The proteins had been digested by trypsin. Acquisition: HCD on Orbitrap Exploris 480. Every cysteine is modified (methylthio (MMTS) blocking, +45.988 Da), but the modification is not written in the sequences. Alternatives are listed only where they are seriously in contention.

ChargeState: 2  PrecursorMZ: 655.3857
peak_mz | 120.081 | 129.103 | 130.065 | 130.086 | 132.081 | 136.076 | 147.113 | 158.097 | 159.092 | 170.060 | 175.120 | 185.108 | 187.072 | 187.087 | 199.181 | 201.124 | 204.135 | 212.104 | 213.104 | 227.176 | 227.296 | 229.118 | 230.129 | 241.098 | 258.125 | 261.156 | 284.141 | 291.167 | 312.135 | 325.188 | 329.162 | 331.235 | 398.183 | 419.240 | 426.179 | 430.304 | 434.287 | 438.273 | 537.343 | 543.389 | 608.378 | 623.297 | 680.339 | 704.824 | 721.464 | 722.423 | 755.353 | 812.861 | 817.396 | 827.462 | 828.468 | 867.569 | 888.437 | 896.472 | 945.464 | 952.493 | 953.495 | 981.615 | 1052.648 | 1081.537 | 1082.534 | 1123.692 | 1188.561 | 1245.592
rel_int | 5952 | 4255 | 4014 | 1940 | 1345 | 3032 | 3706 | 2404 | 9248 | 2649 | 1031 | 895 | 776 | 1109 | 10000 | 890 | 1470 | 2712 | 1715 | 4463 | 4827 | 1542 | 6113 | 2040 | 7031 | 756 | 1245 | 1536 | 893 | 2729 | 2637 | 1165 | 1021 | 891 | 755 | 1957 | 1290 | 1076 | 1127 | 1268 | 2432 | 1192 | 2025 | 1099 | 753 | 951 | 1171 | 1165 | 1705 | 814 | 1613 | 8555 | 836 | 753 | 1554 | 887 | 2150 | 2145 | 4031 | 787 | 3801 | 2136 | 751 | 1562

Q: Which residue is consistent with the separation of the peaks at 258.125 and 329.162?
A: The step is 71.037; alanine (A) has residue mass 71.037 and matches it.

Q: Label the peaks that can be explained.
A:
129.103: y1-H2O
130.086: y1-NH3
147.113: y1
159.092: imm(W)
230.129: a2
258.125: b2
325.188: internal PNI
329.162: b3
331.235: y3
426.179: b4-NH3
430.304: y4
434.287: y8++
438.273: internal PNIL
537.343: internal PNILV
543.389: y5
608.378: internal PNILVA
867.569: y8
981.615: y9
1052.648: y10
1123.692: y11

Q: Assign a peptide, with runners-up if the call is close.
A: WAANPNILVAIK
P(correct): 0.99

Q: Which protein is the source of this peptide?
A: Synaptotagmin-1 (SYT1, Q9SKR2), residues 148 to 159; it is shared, with other genes numbering 3.

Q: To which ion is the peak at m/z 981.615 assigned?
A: That's y9 at m/z 981.615, in other words the last 9 residues (NPNILVAIK), charge 1+.

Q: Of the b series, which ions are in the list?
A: b2 and b3.